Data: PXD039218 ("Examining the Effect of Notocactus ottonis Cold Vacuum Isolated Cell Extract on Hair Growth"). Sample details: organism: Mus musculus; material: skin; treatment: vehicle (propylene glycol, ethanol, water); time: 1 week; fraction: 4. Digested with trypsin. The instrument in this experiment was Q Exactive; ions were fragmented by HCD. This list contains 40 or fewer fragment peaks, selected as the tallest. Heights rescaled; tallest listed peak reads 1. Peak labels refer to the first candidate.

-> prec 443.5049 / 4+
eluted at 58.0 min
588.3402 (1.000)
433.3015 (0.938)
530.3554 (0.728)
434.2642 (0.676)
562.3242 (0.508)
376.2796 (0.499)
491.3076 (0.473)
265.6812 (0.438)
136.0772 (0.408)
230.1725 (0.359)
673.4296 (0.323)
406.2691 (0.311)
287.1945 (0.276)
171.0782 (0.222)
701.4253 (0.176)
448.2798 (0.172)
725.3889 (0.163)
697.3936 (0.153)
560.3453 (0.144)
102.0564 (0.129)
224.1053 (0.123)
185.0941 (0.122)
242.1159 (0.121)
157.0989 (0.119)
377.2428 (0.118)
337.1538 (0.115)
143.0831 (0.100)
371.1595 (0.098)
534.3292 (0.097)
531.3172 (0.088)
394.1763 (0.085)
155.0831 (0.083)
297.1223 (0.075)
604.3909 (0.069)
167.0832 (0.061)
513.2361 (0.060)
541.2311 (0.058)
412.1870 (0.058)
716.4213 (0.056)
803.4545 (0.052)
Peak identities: 588.3402 -> b4, 433.3015 -> y2, 530.3554 -> y3, 434.2642 -> b2, 376.2796 -> y1, 265.6812 -> y3++, 230.1725 -> whole tag, 673.4296 -> a5, 406.2691 -> a2, 287.1945 -> b1, 171.0782 -> internal P[Oxidation]G, 701.4253 -> b5, 560.3453 -> a4, 102.0564 -> immonium E, 224.1053 -> internal GPS-H2O, 185.0941 -> internal PS, 242.1159 -> internal GPS, 157.0989 -> internal PS-CO, 143.0831 -> internal P[Oxidation]G-CO, 371.1595 -> internal PSGE, 531.3172 -> b3, 155.0831 -> internal PG, 167.0832 -> internal PS-H2O, 541.2311 -> internal P[Oxidation]GPSGE, 412.1870 -> internal P[Oxidation]GPSG, 716.4213 -> y5, 803.4545 -> y6
Best candidate: [TMT6plex]-GFPGLP[Oxidation]GPSGEPGK[TMT6plex] (70%)
Measured neutral mass: 1769.990 Da